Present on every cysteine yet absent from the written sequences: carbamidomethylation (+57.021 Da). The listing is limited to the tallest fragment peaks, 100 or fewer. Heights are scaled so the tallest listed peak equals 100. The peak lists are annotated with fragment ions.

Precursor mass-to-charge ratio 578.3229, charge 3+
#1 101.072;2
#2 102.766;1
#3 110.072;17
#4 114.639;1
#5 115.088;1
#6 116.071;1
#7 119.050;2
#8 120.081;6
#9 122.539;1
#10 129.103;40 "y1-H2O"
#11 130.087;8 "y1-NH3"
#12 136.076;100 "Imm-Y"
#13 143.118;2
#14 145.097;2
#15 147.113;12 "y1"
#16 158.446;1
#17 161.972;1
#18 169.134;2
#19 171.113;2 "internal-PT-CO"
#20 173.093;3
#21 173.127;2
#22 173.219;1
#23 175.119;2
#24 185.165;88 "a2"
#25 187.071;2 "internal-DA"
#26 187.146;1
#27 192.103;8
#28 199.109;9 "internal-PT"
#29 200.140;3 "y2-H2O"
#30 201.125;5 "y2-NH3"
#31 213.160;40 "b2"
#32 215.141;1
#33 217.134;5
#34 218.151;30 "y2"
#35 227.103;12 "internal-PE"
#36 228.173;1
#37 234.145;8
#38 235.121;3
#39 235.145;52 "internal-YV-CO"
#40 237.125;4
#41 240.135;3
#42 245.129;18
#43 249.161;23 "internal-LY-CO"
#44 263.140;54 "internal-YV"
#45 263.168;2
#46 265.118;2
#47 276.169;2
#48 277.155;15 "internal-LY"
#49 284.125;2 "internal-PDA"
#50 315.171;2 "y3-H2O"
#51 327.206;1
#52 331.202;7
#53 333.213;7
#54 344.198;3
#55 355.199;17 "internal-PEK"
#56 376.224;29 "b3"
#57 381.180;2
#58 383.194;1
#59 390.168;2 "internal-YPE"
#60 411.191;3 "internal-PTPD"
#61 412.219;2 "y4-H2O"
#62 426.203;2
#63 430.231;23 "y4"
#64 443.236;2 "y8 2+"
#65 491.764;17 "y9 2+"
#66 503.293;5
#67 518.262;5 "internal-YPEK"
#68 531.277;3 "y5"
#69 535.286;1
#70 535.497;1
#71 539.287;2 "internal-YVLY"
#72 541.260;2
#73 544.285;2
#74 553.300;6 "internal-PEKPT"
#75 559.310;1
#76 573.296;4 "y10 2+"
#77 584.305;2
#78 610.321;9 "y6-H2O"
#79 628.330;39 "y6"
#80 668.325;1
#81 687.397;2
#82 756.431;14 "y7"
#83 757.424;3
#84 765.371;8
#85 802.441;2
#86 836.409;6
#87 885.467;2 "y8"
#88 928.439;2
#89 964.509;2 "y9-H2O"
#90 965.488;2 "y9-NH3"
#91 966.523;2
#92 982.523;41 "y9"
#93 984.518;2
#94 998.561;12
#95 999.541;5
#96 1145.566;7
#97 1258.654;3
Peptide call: VLYVLYPEKPTPDAK
Confidence in the match: very strong, 99%
Monoisotopic mass: 1731.9447 Da
Mass error: +1.2 ppm
Intensity explained: 78%
Bond coverage: 11 of 14
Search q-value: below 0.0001
Protein match: MYG1 protein (NCU03859, Q7RW75)
Protein's organism: Neurospora crassa
Residues whose order the peaks leave open: V1-L2, V4-L5, P12-D13

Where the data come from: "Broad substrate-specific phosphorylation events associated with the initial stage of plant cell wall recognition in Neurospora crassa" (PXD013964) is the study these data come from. Biological source: Neurospora crassa. The sample: strain: FGSC 2489; genotype: wild type; medium: Vogel's salts, pre-grown on 2% sucrose; treatment: D-xylose; dose: 2 mM; time: 2 minute. Proteins were proteolysed with trypsin. Acquired on Q Exactive.